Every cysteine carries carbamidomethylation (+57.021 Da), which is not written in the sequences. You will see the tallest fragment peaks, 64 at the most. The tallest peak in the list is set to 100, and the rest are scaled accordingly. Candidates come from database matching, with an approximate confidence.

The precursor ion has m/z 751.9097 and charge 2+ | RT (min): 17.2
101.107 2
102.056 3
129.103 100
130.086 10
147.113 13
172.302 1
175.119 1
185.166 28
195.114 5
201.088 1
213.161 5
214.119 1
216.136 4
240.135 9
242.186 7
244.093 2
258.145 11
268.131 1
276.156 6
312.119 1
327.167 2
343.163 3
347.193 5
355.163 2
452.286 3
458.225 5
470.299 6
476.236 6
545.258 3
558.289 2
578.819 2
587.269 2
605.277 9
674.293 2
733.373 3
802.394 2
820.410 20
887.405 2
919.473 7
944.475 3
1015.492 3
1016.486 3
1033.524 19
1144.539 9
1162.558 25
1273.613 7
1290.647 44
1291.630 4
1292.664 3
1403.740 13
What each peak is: 147.113 is y1 +K; 276.156 is y2 +E; 347.193 is y3 +A; 476.236 is y4 +E; 605.277 is y5 +E; 733.373 is y6 +K; 820.410 is y7 +S; 919.473 is y8 +V; 1033.524 is y9 +N; 1162.558 is y10 +E; 1290.647 is y11 +K; 1403.740 is y12 +L; 213.161 is b2 +VL; 470.299 is b4 +KE; 578.819 is b10²⁺; 129.103 is y1-H2O; 130.086 is y1-NH3; 258.145 is y2-H2O; 458.225 is y4-H2O; 587.269 is y5-H2O; 802.394 is y7-H2O; 1016.486 is y9-NH3; 1144.539 is y10-H2O; 452.286 is b4-H2O; 185.166 is a2; 201.088 is internal-EA; 214.119 is internal-NV; 216.136 is internal-SK; 242.186 is internal-LK; 244.093 is internal-EN; 343.163 is internal-ENV; 101.107 is Imm-K; 102.056 is Imm-E
Match: VLKENVSKEEAEK [99%]
Elemental formula: C64H111N17O24
Monoisotopic mass: 1501.7988 Da
Mass error: +4.0 ppm
Intensity explained: 88%
Protein: Large ribosomal subunit protein bL12 (rplL, A0AA87NPY7)
Measured neutral mass: 1501.805 Da
Order not shown by the fragments: none

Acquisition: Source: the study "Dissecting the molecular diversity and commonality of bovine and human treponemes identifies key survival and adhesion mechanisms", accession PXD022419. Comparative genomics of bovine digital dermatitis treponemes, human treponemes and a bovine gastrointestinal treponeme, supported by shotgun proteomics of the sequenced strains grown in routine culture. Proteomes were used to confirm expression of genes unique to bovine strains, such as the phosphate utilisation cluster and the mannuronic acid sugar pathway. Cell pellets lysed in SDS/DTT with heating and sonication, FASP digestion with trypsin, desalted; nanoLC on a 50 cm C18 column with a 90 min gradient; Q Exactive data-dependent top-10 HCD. Conditions of this sample: material: cell pellet. The sample was digested using trypsin. MS/MS acquired on Q Exactive.